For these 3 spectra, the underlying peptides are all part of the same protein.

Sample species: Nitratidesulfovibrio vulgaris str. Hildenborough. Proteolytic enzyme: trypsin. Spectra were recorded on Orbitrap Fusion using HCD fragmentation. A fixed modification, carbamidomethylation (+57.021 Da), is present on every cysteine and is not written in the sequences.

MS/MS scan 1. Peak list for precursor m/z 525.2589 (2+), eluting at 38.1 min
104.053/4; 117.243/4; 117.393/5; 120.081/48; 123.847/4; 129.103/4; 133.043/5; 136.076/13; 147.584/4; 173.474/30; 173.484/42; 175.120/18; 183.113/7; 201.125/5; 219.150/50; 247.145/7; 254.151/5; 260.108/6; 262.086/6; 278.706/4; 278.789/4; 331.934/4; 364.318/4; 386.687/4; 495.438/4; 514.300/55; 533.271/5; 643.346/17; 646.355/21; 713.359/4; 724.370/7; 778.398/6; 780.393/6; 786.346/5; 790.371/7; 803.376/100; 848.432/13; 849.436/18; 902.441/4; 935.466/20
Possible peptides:
* FVCEPLER	very high, 99%
Peak identities: y1 at 175.12, y4 at 514.30, y5 at 643.35, y6 at 803.38, y7 at 902.44, b2 at 247.15, y6-NH3 at 786.35, a2 at 219.15, int VC at 260.11, Imm-F at 120.08, Imm-C(cam) at 133.04

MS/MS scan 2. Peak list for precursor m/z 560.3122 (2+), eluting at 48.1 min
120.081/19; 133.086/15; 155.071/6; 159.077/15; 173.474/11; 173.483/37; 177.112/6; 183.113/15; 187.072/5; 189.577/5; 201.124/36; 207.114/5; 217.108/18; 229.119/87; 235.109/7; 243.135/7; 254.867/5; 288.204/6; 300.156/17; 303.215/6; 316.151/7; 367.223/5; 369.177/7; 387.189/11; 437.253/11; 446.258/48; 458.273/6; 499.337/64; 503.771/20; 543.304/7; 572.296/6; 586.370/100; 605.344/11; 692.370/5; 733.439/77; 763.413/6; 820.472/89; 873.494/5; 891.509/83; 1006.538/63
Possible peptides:
* LDASFSPVRK	very high, 99%
Peak identities: y2 at 303.22, y4 at 499.34, y5 at 586.37, y6 at 733.44, y6++ at 367.22, y7 at 820.47, y8 at 891.51, y8++ at 446.26, y9 at 1006.54, y9++ at 503.77, b2 at 229.12, b3 at 300.16, b4 at 387.19, y8-H2O at 873.49, y8-H2O++ at 437.25, b4-H2O at 369.18, a2 at 201.12, int AS at 159.08, int DA at 187.07, int SF-CO at 207.11, int SF at 235.11, Imm-F at 120.08

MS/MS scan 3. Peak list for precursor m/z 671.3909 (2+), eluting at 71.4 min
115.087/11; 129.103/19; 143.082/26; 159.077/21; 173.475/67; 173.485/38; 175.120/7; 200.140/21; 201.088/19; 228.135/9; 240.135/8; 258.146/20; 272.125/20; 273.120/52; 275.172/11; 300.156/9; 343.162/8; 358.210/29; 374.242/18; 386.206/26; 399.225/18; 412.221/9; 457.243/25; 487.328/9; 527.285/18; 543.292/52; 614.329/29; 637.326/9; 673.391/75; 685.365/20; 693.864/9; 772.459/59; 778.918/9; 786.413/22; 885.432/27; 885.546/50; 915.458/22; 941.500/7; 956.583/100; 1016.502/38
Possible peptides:
* SANIALVGELVQK	very high, 99%
Peak identities: y2 at 275.17, y3 at 374.24, y4 at 487.33, y6 at 673.39, y7 at 772.46, y8 at 885.55, y9 at 956.58, b2 at 159.08, b3 at 273.12, b4 at 386.21, b5 at 457.24, y1-H2O at 129.10, y2-NH3 at 258.15, a4 at 358.21, int NI-CO at 200.14, int NI at 228.14, int GEL at 300.16, int LVGE at 399.23
Likely also present: AAEALAVLEKTETAAPEAAR (3+, m/z 671.36): b2 at 143.08, y1 at 175.12, b3 at 272.13, b4 at 343.16, b6 at 527.29, y5 at 543.29, y6 at 614.33, y7 at 685.37, y8 at 786.41, y9 at 915.46, y10 at 1016.50

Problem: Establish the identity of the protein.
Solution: DNA-directed RNA polymerase subunit alpha (rpoA, Q72CF4).

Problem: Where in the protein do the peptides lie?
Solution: FVCEPLER (38-45), LDASFSPVRK (181-190), SANIALVGELVQK (283-295).

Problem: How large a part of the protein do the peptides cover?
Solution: Residue count: 31 covered of 347 total (9%).